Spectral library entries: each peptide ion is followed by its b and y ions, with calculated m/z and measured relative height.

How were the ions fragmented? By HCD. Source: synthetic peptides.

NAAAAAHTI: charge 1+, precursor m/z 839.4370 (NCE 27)
328.162:1257 = b4
370.208:10000 = y3
399.199:2520 = b5
441.246:3689 = y4
470.236:3108 = b6
512.283:2603 = y5
583.320:2483 = y6
607.295:9414 = b7
708.342:8389 = b8

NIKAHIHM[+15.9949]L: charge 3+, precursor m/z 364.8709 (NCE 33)
132.102:3013 = y1
228.134:2910 = b2
279.137:7900 = y2
333.673:1812 = y5²⁺
339.208:1011 = b6²⁺
369.192:941 = y6²⁺
407.738:1249 = b7²⁺
416.196:10000 = y3
427.266:1311 = b4
433.239:7534 = y7²⁺
489.781:1456 = y8²⁺
529.280:2622 = y4
564.325:3059 = b5
666.339:3228 = y5
677.409:4539 = b6
737.376:3916 = y6
865.471:1432 = y7

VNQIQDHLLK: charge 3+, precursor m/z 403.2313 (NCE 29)
147.113:6353 = y1
187.144:1143 = y3²⁺
214.119:3052 = b2
255.674:673 = y4²⁺
260.197:4226 = y2
313.187:362 = y5²⁺
342.177:886 = b3
373.281:2499 = y3
377.216:2001 = y6²⁺
418.206:393 = b7²⁺
433.758:2422 = y7²⁺
474.749:1715 = b8²⁺
497.788:928 = y8²⁺
510.340:4631 = y4
531.291:268 = b9²⁺
554.809:3364 = y9²⁺
625.367:5117 = y5
753.425:10000 = y6
835.406:1520 = b7
866.509:8389 = y7

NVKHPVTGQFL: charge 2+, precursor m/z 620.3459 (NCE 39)
132.102:4622 = y1
214.119:3428 = b2
279.170:10000 = y2
338.200:859 = b6²⁺
342.214:1558 = b3
388.724:1101 = b7²⁺
417.235:2120 = b8²⁺
479.272:4744 = b4
481.264:1106 = b9²⁺
563.324:734 = y10²⁺
576.325:1167 = b5
675.394:4229 = b6
761.419:1190 = y7
776.441:796 = b7
833.463:2372 = b8
898.478:561 = y8
961.521:4456 = b9

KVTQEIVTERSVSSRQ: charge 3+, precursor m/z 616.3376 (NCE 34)
147.076:315 = y1
228.171:518 = b2
303.178:37 = y2
329.218:137 = b3
390.210:72 = y3
410.225:440 = y7²⁺
457.277:38 = b4
474.746:70 = y8²⁺
477.242:249 = y4
525.270:248 = y9²⁺
574.805:520 = y10²⁺
576.310:113 = y5
586.320:100 = b5
592.835:34 = b10²⁺
631.347:1267 = y11²⁺
636.351:48 = b11²⁺
663.342:279 = y6
685.886:39 = b12²⁺
695.868:1597 = y12²⁺
699.404:106 = b6
759.897:1567 = y13²⁺
798.472:80 = b7
810.421:10000 = y14²⁺
819.443:88 = y7
859.955:3513 = y15²⁺

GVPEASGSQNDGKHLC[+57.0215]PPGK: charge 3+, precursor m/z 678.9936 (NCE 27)
157.097:1199 = b2
398.240:2192 = y4
404.710:678 = y7²⁺
454.230:515 = b5
497.269:1286 = y9²⁺
541.262:554 = b6
558.270:552 = y5
719.349:1060 = y13²⁺
747.860:2761 = y14²⁺
791.376:4713 = y15²⁺
808.413:935 = y7
826.894:9202 = y16²⁺
891.415:3962 = y17²⁺
939.942:10000 = y18²⁺

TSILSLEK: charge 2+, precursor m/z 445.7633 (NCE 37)
147.113:5190 = y1
189.087:5576 = b2
276.155:6528 = y2
302.171:448 = b3
389.239:4197 = y3
415.255:817 = b4
476.271:10000 = y4
589.356:9409 = y5
615.371:107 = b6
702.440:3206 = y6
789.472:1571 = y7

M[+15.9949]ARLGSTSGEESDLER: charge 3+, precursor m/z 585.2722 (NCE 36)
175.119:3379 = y1
273.147:311 = b5²⁺
304.162:1530 = y2
316.663:281 = b6²⁺
375.181:357 = b3
417.246:4685 = y3
532.273:3235 = y4
545.286:1758 = b5
619.305:10000 = y5
632.318:2023 = b6
733.366:2249 = b7
748.347:8467 = y6
820.398:1903 = b8
877.390:4580 = y7
877.420:4580 = b9
934.411:4324 = y8
1006.462:1467 = b10
1021.443:1945 = y9